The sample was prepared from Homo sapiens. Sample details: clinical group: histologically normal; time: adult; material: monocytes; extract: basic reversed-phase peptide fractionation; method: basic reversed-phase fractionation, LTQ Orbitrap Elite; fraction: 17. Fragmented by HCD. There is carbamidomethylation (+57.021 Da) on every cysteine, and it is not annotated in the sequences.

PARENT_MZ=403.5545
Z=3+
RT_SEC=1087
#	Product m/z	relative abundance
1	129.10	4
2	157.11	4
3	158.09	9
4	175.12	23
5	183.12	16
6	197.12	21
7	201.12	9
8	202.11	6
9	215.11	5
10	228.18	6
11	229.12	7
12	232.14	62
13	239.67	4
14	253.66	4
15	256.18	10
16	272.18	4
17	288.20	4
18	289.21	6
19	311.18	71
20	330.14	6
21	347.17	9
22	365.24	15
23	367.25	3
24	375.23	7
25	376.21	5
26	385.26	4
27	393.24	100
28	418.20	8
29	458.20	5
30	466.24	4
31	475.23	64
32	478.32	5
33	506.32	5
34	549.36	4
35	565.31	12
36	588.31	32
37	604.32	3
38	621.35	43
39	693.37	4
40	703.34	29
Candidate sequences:
1. RVHIDIGADGR (prob. 99%)
Mods: none
Calculated monoisotopic mass: 1207.6422 Da
Protein's organism: Homo sapiens
Observed mass: 1207.642 Da
Fragment matches: 157.11 -> y1-H2O | 158.09 -> y1-NH3 | 175.12 -> y1 | 197.12 -> b3++ | 201.12 -> internal ID-CO | 215.11 -> y2-NH3 | 228.18 -> a2 | 229.12 -> internal ID | 232.14 -> y2 | 253.66 -> b4++ | 256.18 -> b2 | 311.18 -> b5++ | 330.14 -> y3-NH3 | 347.17 -> y3 | 365.24 -> a3 | 375.23 -> b3-H2O | 376.21 -> b3-NH3 | 393.24 -> b3 | 418.20 -> y4 | 458.20 -> y5-NH3 | 475.23 -> y5 | 478.32 -> a4 | 506.32 -> b4 | 588.31 -> y6 | 604.32 -> b5-NH3 | 621.35 -> b5 | 703.34 -> y7